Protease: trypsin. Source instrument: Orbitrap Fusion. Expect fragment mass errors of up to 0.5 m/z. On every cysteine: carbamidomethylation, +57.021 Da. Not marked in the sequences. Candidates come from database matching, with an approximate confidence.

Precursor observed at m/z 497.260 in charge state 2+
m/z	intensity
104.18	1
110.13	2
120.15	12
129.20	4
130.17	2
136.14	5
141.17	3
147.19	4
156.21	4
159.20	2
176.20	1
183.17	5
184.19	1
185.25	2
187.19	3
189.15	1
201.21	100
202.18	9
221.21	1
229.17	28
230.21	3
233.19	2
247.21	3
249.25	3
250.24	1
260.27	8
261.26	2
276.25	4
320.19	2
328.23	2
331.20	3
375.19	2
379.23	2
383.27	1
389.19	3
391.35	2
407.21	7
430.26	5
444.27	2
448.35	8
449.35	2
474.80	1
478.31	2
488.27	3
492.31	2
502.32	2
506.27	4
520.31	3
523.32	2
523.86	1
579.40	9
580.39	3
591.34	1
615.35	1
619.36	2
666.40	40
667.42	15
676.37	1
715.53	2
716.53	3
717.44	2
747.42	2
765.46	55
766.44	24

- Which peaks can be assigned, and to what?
  201.21 a2, 765.46 y7, 666.40 y6, 229.17 b2, 766.44 y7 iso1, 667.42 y6 iso1, 579.40 y5, 260.27 y2, 448.35 y4, 147.19 y1, 129.20 y1-H2O, 580.39 y5 iso1, 488.27 prec-H2O++, 391.35 y3, 328.23 b3, 747.42 y7-H2O, 449.35 y4 iso1

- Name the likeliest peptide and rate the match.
  1) DIVSMGMIK | very strong

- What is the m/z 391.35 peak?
  The peak at m/z 391.35 is assigned to y3, which represents the last 3 residues (MIK), charge 1+.

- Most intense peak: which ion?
  m/z 201.21 represents a2, namely the first 2 residues (DI), charge 1+, minus CO.

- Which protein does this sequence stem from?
  Iron-sulfur cluster carrier protein (Nmar_1234, A9A1F1), residues 22 to 30.